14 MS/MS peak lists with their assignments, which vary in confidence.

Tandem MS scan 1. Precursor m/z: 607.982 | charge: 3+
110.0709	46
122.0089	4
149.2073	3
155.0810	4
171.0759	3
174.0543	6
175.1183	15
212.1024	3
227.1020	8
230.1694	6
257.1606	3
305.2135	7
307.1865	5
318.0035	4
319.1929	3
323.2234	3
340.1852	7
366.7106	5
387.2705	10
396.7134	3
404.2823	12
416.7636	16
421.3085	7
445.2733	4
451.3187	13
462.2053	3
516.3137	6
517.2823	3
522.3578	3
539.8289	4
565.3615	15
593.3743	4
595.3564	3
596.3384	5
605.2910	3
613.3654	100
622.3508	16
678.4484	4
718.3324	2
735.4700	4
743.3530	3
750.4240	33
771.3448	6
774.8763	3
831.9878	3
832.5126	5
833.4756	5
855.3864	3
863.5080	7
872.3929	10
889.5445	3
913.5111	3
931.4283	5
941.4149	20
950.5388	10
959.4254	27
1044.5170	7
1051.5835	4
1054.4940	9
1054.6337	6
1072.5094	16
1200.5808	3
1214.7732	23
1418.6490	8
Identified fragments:
m/z 175.12: y1 +R
m/z 387.27: y3 +LV
m/z 516.31: y4 +E
m/z 613.37: y5 +P
m/z 307.19: y5(2+)
m/z 750.42: y6 +H
m/z 863.51: y7 +L
m/z 950.54: y8 +S
m/z 1051.58: y9 +T
m/z 1200.58: y10 +C[+45.9877]
m/z 1418.65: y11 +W[+31.9898]
m/z 404.28: b1 +[+304.2071]-V
m/z 622.35: b2 +W[+31.9898]
m/z 771.34: b3 +C[+45.9877]
m/z 872.39: b4 +T
m/z 959.43: b5 +S
m/z 1072.51: b6 +L
m/z 605.29: b7(2+) +H
m/z 718.33: b9(2+) +PE
m/z 774.88: b10(2+) +L
m/z 257.16: y2-NH3
m/z 595.36: y5-H2O
m/z 596.34: y5-NH3
m/z 366.71: y6-H2O(2+)
m/z 941.41: b5-H2O
m/z 1054.49: b6-H2O
m/z 743.35: a3
m/z 931.43: a5
m/z 1044.52: a6
m/z 227.10: PE internal
m/z 340.19: PEL internal
m/z 110.07: H immonium
m/z 305.21: whole tag
First choice: [+304.2071]-VW[+31.9898]C[+45.9877]TSLHPELVR
Match probability: 40%
Alternative assignments: something unlisted, 60%

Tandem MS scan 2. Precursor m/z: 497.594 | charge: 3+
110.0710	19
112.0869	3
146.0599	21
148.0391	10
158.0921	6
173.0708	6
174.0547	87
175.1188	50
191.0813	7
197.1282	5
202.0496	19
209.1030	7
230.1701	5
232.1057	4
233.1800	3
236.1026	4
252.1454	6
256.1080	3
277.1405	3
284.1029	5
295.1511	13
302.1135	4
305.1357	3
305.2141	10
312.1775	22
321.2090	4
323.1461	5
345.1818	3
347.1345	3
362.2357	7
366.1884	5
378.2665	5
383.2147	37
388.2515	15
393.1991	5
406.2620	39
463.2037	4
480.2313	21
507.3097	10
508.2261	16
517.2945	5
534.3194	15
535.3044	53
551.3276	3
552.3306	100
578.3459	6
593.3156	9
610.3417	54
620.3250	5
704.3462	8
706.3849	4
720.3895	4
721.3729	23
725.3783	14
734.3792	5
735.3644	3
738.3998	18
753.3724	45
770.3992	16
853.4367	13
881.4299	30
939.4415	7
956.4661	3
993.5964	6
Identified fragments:
m/z 175.12: y1 +R
m/z 312.18: y2 +H
m/z 383.21: y3 +A
m/z 610.34: y5 +LN
m/z 738.40: y6 +Q
m/z 956.47: y7 +W[Dioxidation]
m/z 406.26: b1 +[TMTpro]-T
m/z 535.30: b2 +E
m/z 753.37: b3 +W[Dioxidation]
m/z 881.43: b4 +Q
m/z 158.09: y1-NH3
m/z 295.15: y2-NH3
m/z 366.19: y3-NH3
m/z 480.23: y4-NH3
m/z 593.32: y5-NH3
m/z 721.37: y6-NH3
m/z 939.44: y7-NH3
m/z 517.29: b2-H2O
m/z 735.36: b3-H2O
m/z 378.27: a1
m/z 507.31: a2
m/z 725.38: a3
m/z 853.44: a4
m/z 209.10: AH internal
m/z 323.15: NAH internal
m/z 347.13: W[Dioxidation]Q internal
m/z 110.07: H immonium
m/z 112.09: R-NH3 immonium
m/z 305.21: whole tag
First choice: [TMTpro]-TEW[Dioxidation]QLNAHR
Match probability: 90%
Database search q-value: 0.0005
Protein: Collagen alpha-1(XII) chain (Col12a1, Q60847)
Taxon: Mus musculus

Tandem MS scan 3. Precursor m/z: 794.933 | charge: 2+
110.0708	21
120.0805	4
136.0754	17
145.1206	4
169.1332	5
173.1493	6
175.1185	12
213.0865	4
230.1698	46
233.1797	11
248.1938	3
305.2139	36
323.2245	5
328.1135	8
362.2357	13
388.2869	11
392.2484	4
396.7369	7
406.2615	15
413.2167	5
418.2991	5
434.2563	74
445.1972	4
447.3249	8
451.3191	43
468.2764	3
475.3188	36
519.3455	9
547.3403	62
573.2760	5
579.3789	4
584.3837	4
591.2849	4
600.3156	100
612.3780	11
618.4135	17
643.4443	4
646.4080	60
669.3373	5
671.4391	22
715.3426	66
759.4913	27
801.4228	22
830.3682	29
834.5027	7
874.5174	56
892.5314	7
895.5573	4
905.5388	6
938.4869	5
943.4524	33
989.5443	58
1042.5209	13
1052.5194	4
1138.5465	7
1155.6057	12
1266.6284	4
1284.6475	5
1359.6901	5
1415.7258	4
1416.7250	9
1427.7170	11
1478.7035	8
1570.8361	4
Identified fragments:
m/z 451.32: y1 +K[+304.2071]
m/z 600.32: y2 +C[+45.9877]
m/z 715.34: y3 +N[+0.9840]
m/z 830.37: y4 +D
m/z 943.45: y5 +L
m/z 1042.52: y6 +V
m/z 1155.61: y7 +L
m/z 434.26: b1 +[+304.2071]-E
m/z 547.34: b2 +L
m/z 646.41: b3 +V
m/z 759.49: b4 +L
m/z 874.52: b5 +D
m/z 989.54: b6 +N[+0.9840]
m/z 1138.55: b7 +C[+45.9877]
m/z 406.26: a1
m/z 519.35: a2
m/z 618.41: a3
m/z 305.21: whole tag
First choice: [+304.2071]-ELVLDN[+0.9840]C[+45.9877]K[+304.2071]
Match probability: 90%

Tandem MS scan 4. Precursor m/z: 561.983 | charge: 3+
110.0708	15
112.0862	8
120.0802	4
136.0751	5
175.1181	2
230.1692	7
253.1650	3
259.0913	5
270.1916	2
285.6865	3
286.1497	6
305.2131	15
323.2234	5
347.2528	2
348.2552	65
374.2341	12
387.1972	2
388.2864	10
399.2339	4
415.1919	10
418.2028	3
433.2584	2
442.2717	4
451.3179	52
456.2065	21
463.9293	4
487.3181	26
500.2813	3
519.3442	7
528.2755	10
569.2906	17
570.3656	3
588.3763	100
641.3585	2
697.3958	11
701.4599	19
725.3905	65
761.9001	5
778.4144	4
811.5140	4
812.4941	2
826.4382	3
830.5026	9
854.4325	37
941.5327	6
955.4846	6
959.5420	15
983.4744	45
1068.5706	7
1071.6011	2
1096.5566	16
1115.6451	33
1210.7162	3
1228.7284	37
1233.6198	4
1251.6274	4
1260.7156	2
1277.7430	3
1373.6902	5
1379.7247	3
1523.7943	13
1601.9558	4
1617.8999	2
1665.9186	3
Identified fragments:
m/z 451.32: y1 +K[+304.2071]
m/z 588.38: y2 +H
m/z 701.46: y3 +I
m/z 830.50: y4 +E
m/z 959.54: y5 +E
m/z 1115.65: y6 +R
m/z 1228.73: y7 +L
m/z 456.21: b1 +[+304.2071]-C[+47.9847]
m/z 569.29: b2 +L
m/z 725.39: b3 +R
m/z 854.43: b4 +E
m/z 983.47: b5 +E
m/z 1096.56: b6 +I
m/z 1233.62: b7 +H
m/z 570.37: y2-H2O
m/z 812.49: y4-H2O
m/z 941.53: y5-H2O
m/z 1210.72: y7-H2O
m/z 697.40: a3
m/z 826.44: a4
m/z 955.48: a5
m/z 1068.57: a6
m/z 259.09: EE internal
m/z 270.19: LR internal
m/z 286.15: RE internal
m/z 399.23: LRE internal
m/z 415.19: REE internal
m/z 528.28: LREE internal
m/z 110.07: H immonium
m/z 112.09: R-NH3 immonium
m/z 305.21: whole tag
First choice: [+304.2071]-C[+47.9847]LREEIHK[+304.2071]
Match probability: 40%
Alternative assignments: something unlisted, 60%

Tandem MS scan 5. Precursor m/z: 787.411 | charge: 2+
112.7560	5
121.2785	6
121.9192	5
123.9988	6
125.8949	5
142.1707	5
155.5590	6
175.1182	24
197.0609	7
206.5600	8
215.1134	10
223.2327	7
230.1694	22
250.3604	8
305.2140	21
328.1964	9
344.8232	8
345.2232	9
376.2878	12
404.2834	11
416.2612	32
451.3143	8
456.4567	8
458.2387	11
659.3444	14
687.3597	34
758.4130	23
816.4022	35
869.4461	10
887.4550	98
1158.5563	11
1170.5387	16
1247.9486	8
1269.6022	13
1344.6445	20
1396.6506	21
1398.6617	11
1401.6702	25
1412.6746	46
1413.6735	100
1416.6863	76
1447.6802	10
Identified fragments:
m/z 175.12: y1 +R
m/z 345.22: y3 +LG
m/z 416.26: y4 +A
m/z 659.34: y7 +GGE
m/z 758.41: y8 +V
m/z 887.46: y9 +E
m/z 1170.54: y12 +N[Ammonia-loss]AD
m/z 404.28: b1 +[TMTpro]-V
m/z 687.36: b4 +N[Ammonia-loss]AD
m/z 816.40: b5 +E
m/z 1158.56: b9
m/z 215.11: y2-NH3
m/z 328.20: y3-NH3
m/z 869.45: y9-H2O
m/z 376.29: a1
m/z 305.21: whole tag
First choice: [TMTpro]-VN[Ammonia-loss]ADEVGGEALGR
Match probability: 70%
Alternative assignments: something unlisted, 30%

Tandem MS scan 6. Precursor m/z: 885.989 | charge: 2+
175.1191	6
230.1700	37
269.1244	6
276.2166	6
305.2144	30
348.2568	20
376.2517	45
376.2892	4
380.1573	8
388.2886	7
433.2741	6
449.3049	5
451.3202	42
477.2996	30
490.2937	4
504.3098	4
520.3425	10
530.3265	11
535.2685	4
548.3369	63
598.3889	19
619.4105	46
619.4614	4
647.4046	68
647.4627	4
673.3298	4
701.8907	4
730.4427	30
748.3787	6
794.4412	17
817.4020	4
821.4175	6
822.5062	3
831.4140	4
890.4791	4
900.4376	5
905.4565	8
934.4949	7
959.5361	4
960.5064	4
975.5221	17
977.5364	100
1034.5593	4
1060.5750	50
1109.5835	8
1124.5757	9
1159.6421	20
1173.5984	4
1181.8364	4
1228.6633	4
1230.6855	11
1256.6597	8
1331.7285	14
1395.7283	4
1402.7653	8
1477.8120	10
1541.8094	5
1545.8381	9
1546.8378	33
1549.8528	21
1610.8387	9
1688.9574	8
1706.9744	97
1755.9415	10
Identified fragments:
m/z 451.32: y1 +K[TMTpro]
m/z 598.39: y2 +F
m/z 977.54: y6
m/z 1124.58: y7 +M[Oxidation]
m/z 1395.73: y10 +TAV
m/z 376.25: b1 +[TMTpro]-A
m/z 477.30: b2 +T
m/z 548.34: b3 +A
m/z 647.40: b4 +V
m/z 794.44: b5 +M[Oxidation]
m/z 1173.60: b9
m/z 959.54: y6-H2O
m/z 960.51: y6-NH3
m/z 1060.58: y7-CH4SO
m/z 1159.64: y8-CH4SO
m/z 1230.69: y9-CH4SO
m/z 1331.73: y10-CH4SO
m/z 530.33: b3-H2O
m/z 730.44: b5-CH4SO
m/z 1256.66: b10-CH4SO
m/z 348.26: a1
m/z 449.30: a2
m/z 520.34: a3
m/z 619.41: a4
m/z 380.16: PD[Dehydrated]GQ internal
m/z 305.21: whole tag
First choice: [TMTpro]-ATAVM[Oxidation]PD[Dehydrated]GQFK[TMTpro]
Match probability: 85%
Alternative assignments: something unlisted, 15%
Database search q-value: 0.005
Protein: Peroxiredoxin-1 (Prdx1, P35700)
Taxon: Mus musculus

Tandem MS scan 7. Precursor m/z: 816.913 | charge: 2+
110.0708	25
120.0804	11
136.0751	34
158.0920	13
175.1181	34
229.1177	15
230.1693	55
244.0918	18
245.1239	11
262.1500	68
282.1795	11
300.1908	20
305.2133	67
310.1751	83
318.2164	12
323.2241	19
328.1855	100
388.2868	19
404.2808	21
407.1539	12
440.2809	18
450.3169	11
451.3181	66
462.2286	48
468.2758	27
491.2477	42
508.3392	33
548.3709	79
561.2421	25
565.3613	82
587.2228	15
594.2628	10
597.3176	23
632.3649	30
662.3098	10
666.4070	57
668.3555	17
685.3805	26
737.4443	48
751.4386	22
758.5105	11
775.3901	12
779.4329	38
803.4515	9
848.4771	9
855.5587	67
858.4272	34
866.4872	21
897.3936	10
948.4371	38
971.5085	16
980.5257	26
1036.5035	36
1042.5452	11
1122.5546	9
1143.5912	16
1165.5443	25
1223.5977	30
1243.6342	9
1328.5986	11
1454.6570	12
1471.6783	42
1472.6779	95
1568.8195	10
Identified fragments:
m/z 175.12: y1 +R
m/z 262.15: y2 +S
m/z 462.23: y4 +AE
m/z 662.31: y6 +AE
m/z 775.39: y7 +L
m/z 1036.50: y9 +AW[Trp->Kynurenin]
m/z 1165.54: y10 +E
m/z 468.28: b1 +[TMTpro]-Y
m/z 597.32: b2 +E
m/z 668.36: b3 +A
m/z 858.43: b4 +W[Trp->Kynurenin]
m/z 971.51: b5 +L
m/z 1042.55: b6 +A
m/z 158.09: y1-NH3
m/z 245.12: y2-NH3
m/z 948.44: y8-NH3
m/z 440.28: a1
m/z 136.08: Y immonium
m/z 305.21: whole tag
First choice: [TMTpro]-YEAW[Trp->Kynurenin]LAEAESR
Match probability: 90%
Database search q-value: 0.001
Protein: Cdc42-interacting protein 4 (Trip10, Q8CJ53)
Taxon: Mus musculus

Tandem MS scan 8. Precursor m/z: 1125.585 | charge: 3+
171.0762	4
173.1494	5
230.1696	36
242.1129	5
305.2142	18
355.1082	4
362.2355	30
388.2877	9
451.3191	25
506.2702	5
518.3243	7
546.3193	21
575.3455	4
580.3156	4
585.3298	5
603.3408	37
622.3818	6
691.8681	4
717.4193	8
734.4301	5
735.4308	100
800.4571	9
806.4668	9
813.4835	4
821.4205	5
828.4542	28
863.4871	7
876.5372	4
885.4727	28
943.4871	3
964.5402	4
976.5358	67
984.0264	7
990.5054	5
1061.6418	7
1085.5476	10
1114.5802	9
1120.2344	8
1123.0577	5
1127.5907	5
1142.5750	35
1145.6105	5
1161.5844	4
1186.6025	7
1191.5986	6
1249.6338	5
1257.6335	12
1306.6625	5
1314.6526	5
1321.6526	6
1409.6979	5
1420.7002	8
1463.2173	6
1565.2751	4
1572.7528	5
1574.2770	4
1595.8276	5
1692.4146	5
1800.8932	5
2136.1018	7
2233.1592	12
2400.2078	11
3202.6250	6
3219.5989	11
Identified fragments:
m/z 451.32: y1 +K[TMTpro]
m/z 622.38: y3 +GN
m/z 735.43: y4 +P[Oxidation]
m/z 806.47: y5 +A
m/z 863.49: y6 +G
m/z 976.54: y7 +P[Oxidation]
m/z 1249.63: y10 +SGE
m/z 1420.70: y12 +GN
m/z 2136.10: y16
m/z 2233.16: y17 +P
m/z 362.24: b1 +[TMTpro]-G
m/z 546.32: b3 +PS
m/z 603.34: b4 +G
m/z 828.45: b6 +PQ
m/z 885.47: b7 +G
m/z 1085.55: b9 +P[Oxidation]S
m/z 1142.58: b10 +G
m/z 1409.70: b13 +PP[Oxidation]G
m/z 717.42: y4-H2O
m/z 585.33: b4-H2O
m/z 1191.60: b20-NH3(2+)
m/z 518.32: a3
m/z 575.35: a4
m/z 800.46: a6
m/z 1114.58: a10
m/z 171.08: GP[Oxidation] internal
m/z 242.11: PSG internal
m/z 305.21: whole tag
First choice: [TMTpro]-GPSGPQGP[Oxidation]SGPP[Oxidation]GP[Oxidation]K[TMTpro]GNSGEP[Oxidation]GAP[Oxidation]GNK[TMTpro]
Match probability: 70%
Alternative assignments: something unlisted, 30%

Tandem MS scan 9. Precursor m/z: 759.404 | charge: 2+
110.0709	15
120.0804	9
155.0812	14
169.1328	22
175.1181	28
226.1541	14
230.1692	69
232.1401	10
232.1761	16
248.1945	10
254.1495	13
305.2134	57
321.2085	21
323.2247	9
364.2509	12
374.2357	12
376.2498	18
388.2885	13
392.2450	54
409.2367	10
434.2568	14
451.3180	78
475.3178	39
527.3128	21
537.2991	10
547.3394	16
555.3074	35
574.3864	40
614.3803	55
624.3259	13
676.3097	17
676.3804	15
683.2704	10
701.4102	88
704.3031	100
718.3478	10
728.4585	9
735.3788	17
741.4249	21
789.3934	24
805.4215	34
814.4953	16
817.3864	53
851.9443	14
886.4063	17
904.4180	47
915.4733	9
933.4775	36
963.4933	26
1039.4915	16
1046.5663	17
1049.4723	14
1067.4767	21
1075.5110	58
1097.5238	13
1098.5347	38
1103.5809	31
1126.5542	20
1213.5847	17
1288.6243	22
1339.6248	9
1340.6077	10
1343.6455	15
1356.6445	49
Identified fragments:
m/z 451.32: y1 +K[+304.2071]
m/z 614.38: y2 +Y
m/z 701.41: y3 +S
m/z 814.50: y4 +I
m/z 963.49: y5 +C[+45.9877]
m/z 1126.55: y6 +Y
m/z 392.25: b1 +[+304.2071]-S
m/z 555.31: b2 +Y
m/z 704.30: b3 +C[+45.9877]
m/z 817.39: b4 +I
m/z 904.42: b5 +S
m/z 1067.48: b6 +Y
m/z 537.30: b2-H2O
m/z 886.41: b5-H2O
m/z 1049.47: b6-H2O
m/z 364.25: a1
m/z 527.31: a2
m/z 676.31: a3
m/z 789.39: a4
m/z 1039.49: a6
m/z 305.21: whole tag
First choice: [+304.2071]-SYC[+45.9877]ISYK[+304.2071]
Match probability: 90%
Protein: ATP synthase F(0) complex subunit f, mitochondrial (Atp5mf, P56135)
Taxon: Mus musculus

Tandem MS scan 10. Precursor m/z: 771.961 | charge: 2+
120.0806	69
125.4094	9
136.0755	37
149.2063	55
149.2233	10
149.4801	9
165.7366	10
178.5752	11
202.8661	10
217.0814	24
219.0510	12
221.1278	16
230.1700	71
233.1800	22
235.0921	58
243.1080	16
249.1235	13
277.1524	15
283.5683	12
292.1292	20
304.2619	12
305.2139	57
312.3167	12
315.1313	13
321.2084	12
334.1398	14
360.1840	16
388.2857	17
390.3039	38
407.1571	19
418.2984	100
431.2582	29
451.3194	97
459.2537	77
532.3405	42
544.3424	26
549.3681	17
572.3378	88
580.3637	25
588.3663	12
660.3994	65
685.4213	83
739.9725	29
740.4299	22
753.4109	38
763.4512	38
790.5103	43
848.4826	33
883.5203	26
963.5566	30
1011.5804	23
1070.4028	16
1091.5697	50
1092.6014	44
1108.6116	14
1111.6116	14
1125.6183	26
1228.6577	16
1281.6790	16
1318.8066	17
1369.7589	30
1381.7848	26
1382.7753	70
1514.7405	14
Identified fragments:
m/z 451.32: y1 +K[TMTpro]
m/z 580.36: y2 +E
m/z 883.52: y4 +LW[Trp->Kynurenin]
m/z 1011.58: y5 +Q
m/z 1125.62: y6 +N
m/z 418.30: b1 +[TMTpro]-L
m/z 532.34: b2 +N
m/z 660.40: b3 +Q
m/z 963.56: b5 +LW[Trp->Kynurenin]
m/z 1092.60: b6 +E
m/z 753.41: y3-NH3
m/z 390.30: a1
m/z 763.45: p-NH3(2+)
m/z 305.21: whole tag
First choice: [TMTpro]-LNQLW[Trp->Kynurenin]EK[TMTpro]
Match probability: 90%
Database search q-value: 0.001
Protein: Alpha-2-macroglobulin receptor-associated protein (Lrpap1, P55302)
Taxon: Mus musculus

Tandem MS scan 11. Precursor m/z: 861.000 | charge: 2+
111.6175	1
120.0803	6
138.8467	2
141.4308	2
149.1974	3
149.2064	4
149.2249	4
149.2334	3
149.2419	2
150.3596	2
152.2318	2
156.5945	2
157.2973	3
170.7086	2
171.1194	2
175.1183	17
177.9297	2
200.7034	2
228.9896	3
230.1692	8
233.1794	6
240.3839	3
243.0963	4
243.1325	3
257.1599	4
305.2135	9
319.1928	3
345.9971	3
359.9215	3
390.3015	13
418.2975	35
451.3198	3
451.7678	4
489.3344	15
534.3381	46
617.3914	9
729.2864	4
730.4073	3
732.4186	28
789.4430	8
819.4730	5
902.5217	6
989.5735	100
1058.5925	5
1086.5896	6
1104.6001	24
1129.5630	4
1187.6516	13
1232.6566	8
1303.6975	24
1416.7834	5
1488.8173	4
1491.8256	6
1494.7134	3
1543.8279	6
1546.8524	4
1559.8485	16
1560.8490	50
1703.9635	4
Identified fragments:
m/z 175.12: y1 +R
m/z 534.34: y4 +FIV
m/z 819.47: y7 +LGD
m/z 989.57: y9 +GI
m/z 1104.60: y10 +N[Deamidated]
m/z 1232.66: y11 +Q
m/z 1303.70: y12 +A
m/z 418.30: b1 +[TMTpro]-I
m/z 489.33: b2 +A
m/z 617.39: b3 +Q
m/z 732.42: b4 +N[Deamidated]
m/z 789.44: b5 +G
m/z 902.52: b6 +I
m/z 1187.65: b9 +LGD
m/z 257.16: y2-NH3
m/z 1086.59: y10-H2O
m/z 390.30: a1
m/z 120.08: F immonium
m/z 305.21: whole tag
First choice: [TMTpro]-IAQN[Deamidated]GILGDFIVR
Match probability: 99%
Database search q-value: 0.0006

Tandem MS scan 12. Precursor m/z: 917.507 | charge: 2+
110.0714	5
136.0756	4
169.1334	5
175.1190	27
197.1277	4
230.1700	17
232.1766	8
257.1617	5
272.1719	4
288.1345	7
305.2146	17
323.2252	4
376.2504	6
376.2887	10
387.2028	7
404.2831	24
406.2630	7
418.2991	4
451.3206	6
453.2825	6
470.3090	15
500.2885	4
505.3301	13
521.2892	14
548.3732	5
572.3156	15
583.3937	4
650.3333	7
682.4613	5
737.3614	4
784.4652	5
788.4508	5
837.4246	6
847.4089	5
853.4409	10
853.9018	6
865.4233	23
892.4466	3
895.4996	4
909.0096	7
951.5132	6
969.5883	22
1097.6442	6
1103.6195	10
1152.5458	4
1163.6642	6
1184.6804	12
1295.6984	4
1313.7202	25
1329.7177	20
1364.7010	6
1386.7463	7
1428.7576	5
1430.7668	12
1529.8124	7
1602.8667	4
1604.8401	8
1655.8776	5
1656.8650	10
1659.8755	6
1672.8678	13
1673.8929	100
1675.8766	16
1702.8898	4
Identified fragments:
m/z 175.12: y1 +R
m/z 470.31: y4 +PVV
m/z 583.39: y5 +L
m/z 682.46: y6 +V
m/z 969.59: y8 +PW[Trp->Kynurenin]
m/z 1097.64: y9 +Q
m/z 1184.68: y10 +S
m/z 1313.72: y11 +E
m/z 1428.76: y12 +D
m/z 406.26: b1 +[TMTpro]-T
m/z 521.29: b2 +D
m/z 650.33: b3 +E
m/z 737.36: b4 +S
m/z 865.42: b5 +Q
m/z 1152.55: b7 +PW[Trp->Kynurenin]
m/z 1364.70: b9 +VL
m/z 257.16: y2-NH3
m/z 453.28: y4-NH3
m/z 847.41: b5-H2O
m/z 837.42: a5
m/z 387.20: PW[Trp->Kynurenin]V internal
m/z 500.29: PW[Trp->Kynurenin]VL internal
m/z 305.21: whole tag
First choice: [TMTpro]-TDESQPW[Trp->Kynurenin]VLPVVR
Match probability: 90%
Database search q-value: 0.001
Protein: Aspartate aminotransferase, cytoplasmic (Got1, P05201)
Taxon: Mus musculus

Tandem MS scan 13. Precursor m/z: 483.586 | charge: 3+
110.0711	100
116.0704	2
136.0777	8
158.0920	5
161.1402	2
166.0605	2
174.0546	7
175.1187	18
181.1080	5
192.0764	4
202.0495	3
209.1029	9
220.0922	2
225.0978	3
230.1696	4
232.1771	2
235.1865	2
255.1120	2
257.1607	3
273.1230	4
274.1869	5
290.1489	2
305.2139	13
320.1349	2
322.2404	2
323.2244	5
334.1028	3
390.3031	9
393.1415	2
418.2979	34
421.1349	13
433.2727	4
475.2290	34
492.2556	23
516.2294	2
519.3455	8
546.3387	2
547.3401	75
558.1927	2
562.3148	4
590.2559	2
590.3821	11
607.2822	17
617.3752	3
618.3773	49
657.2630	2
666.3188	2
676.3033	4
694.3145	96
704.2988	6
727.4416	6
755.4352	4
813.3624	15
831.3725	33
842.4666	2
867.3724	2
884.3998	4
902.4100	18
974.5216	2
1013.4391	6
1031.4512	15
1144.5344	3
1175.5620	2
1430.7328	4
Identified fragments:
m/z 175.12: y1 +R
m/z 274.19: y2 +V
m/z 492.26: y3 +W[Dioxidation]
m/z 607.28: y4 +D
m/z 694.31: y5 +S
m/z 831.37: y6 +H
m/z 902.41: y7 +A
m/z 1031.45: y8 +E
m/z 516.23: y8(2+)
m/z 418.30: b1 +[TMTpro]-L
m/z 547.34: b2 +E
m/z 618.38: b3 +A
m/z 755.44: b4 +H
m/z 842.47: b5 +S
m/z 1175.56: b7 +DW[Dioxidation]
m/z 158.09: y1-NH3
m/z 257.16: y2-NH3
m/z 475.23: y3-NH3
m/z 590.26: y4-NH3
m/z 676.30: y5-H2O
m/z 813.36: y6-H2O
m/z 884.40: y7-H2O
m/z 1013.44: y8-H2O
m/z 390.30: a1
m/z 519.35: a2
m/z 590.38: a3
m/z 727.44: a4
m/z 181.11: AH-CO internal
m/z 209.10: AH internal
m/z 225.10: HS internal
m/z 334.10: DW[Dioxidation] internal
m/z 421.13: SDW[Dioxidation] internal
m/z 558.19: HSDW[Dioxidation] internal
m/z 110.07: H immonium
m/z 305.21: whole tag
First choice: [TMTpro]-LEAHSDW[Dioxidation]VR
Match probability: 90%
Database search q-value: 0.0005
Protein: Protein SEC13 homolog (Sec13, Q9D1M0)
Taxon: Mus musculus

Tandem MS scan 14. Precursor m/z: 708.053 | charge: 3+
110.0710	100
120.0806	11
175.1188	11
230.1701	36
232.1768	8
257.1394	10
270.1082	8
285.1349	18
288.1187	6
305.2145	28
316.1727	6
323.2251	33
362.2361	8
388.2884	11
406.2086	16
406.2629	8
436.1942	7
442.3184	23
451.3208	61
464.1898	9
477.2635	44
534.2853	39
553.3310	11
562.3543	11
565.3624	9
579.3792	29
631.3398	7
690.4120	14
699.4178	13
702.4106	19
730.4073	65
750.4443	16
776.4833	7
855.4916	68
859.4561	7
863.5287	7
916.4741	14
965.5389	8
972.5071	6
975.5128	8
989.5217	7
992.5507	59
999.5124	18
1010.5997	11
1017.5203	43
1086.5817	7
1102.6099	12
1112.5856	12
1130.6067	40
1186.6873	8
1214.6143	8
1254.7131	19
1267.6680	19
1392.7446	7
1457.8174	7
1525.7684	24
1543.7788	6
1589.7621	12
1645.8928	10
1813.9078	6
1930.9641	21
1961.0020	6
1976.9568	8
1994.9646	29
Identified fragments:
m/z 451.32: y1 +K[TMTpro]
m/z 579.38: y2 +Q
m/z 855.49: y4 +FE
m/z 992.55: y5 +H
m/z 1392.74: y9
m/z 1645.89: y12 +GPV
m/z 362.24: b1 +[TMTpro]-G
m/z 477.26: b2 +D
m/z 534.29: b3 +G
m/z 631.34: b4 +P
m/z 730.41: b5 +V
m/z 859.46: b6 +Q[Deamidated]
m/z 916.47: b7 +G
m/z 1017.52: b8 +T
m/z 1130.61: b9 +I
m/z 1267.67: b10 +H
m/z 1543.78: b12 +FE
m/z 562.35: y2-NH3
m/z 690.41: y3-H2O
m/z 999.51: b8-H2O
m/z 1112.59: b9-H2O
m/z 1525.77: b12-H2O
m/z 702.41: a5
m/z 989.52: a8
m/z 1102.61: a9
m/z 257.14: HF-CO internal
m/z 270.11: DGP internal
m/z 285.13: HF internal
m/z 288.12: Q[Deamidated]GT internal
m/z 110.07: H immonium
m/z 120.08: F immonium
m/z 305.21: whole tag
First choice: [TMTpro]-GDGPVQ[Deamidated]GTIHFEQK[TMTpro]
Match probability: 99%
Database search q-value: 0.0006
Protein: Superoxide dismutase [Cu-Zn] (Sod1, P08228)
Taxon: Mus musculus

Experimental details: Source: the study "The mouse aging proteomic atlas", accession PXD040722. The sample is from Mus musculus. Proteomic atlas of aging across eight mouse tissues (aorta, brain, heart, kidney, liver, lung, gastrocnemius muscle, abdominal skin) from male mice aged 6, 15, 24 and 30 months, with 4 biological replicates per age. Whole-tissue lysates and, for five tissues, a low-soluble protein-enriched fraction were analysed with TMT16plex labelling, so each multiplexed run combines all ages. The proteins were cleaved with trypsin. Analysis was carried out on Orbitrap Fusion Lumos.